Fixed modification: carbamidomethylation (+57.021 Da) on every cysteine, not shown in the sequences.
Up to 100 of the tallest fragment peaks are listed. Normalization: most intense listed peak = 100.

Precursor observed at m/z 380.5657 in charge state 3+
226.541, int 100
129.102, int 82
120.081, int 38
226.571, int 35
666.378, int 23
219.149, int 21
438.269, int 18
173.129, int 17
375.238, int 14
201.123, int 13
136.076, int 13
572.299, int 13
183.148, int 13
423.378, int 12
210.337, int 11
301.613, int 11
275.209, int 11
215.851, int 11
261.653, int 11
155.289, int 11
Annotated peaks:
| m/z | ion |
|---|---|
| 275.209 | y2 |
| 438.269 | y3 |
| 666.378 | y5 |
| 375.238 | b3 |
| 129.102 | y1-18 |
| 572.299 | b5-17 |
| 120.081 | immonium F |
| 136.076 | immonium Y |
Interpretation: KVFVDLYKK, 0.99
Modifications: none
Formula: C56H90N12O13
Monoisotopic mass: 1138.6750 Da
Matched intensity: 44%
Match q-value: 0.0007
Precursor neutral mass: 1138.675 Da
Stretches of unproven order: K1-F3, D5-L6

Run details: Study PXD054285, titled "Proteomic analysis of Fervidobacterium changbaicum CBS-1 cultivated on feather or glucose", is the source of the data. This one is from Fervidobacterium changbaicum. Bead-beating protein extraction, short SDS-PAGE migration, single band excision, cysteine alkylation, trypsin digestion; Exploris 480 data-dependent acquisition, label-free spectral counting. Conditions of this sample: strain: CBS-1; genome: CP026721. The enzyme used for digestion was trypsin. These spectra were measured on Orbitrap Exploris 480.